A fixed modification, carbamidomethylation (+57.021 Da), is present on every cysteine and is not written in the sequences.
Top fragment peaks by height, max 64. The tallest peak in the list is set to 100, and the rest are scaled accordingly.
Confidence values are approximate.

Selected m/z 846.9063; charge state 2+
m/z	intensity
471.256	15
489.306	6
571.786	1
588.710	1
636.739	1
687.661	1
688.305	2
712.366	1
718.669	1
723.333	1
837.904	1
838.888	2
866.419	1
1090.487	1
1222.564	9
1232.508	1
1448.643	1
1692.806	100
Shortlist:
1. KLNDPSGDFDN[+0.9840]LGATK (confidence 80%)
2. another sequence or form (confidence 20%)
Neutral mass: 1691.798 Da
Interpreted peaks: 489.306 y5, 1222.564 y12, 471.256 b4, 712.366 b7, 723.333 b14^2, 837.904 precursor-18^2, 1692.806 precursor

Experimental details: The biological material was derived from Caulobacter vibrioides NA1000. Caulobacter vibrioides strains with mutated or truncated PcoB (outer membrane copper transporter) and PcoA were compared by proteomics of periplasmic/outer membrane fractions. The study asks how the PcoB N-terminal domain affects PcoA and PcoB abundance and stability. Recorded for this sample: strain: NA1000; medium: PYE. The protease used was trypsin. Mass spectrometer used: timsTOF Pro.